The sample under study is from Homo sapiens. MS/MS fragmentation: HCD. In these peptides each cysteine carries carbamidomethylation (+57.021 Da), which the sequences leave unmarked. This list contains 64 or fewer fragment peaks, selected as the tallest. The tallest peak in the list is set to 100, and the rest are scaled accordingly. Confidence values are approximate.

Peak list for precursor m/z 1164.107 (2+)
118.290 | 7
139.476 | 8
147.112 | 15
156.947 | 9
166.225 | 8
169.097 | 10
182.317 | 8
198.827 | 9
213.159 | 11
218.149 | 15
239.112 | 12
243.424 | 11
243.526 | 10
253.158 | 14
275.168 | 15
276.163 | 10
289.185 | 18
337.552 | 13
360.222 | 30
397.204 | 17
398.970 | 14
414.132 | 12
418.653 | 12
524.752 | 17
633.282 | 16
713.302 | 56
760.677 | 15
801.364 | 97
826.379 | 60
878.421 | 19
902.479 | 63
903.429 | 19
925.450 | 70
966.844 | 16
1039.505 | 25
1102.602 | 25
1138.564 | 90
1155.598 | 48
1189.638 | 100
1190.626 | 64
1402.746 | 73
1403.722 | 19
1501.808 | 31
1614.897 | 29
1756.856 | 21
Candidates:
* (+42.01)-HCPIYLVNVSSISAGDVIAAAK: 99%
Formula: C103H167N27O32S
Calculated monoisotopic mass: 2326.1991 Da
Matched intensity: 62%
Bond coverage: 12 of 21
Protein's organism: Homo sapiens
Observed mass: 2326.199 Da
Residues whose order the peaks leave open: H1-Y5, S11-I12, S13-D16, V17-I18
Peak assignments:
* 147.112 = y1
* 218.149 = y2
* 289.185 = y3
* 360.222 = y4
* 902.479 = y10
* 1102.602 = y12
* 1189.638 = y13
* 1402.746 = y15
* 1501.808 = y16
* 1614.897 = y17
* 713.302 = b5
* 826.379 = b6
* 925.450 = b7
* 1039.505 = b8
* 1138.564 = b9
* 878.421 = b16++
* 1155.598 = parent-NH3++
* 213.159 = LV internal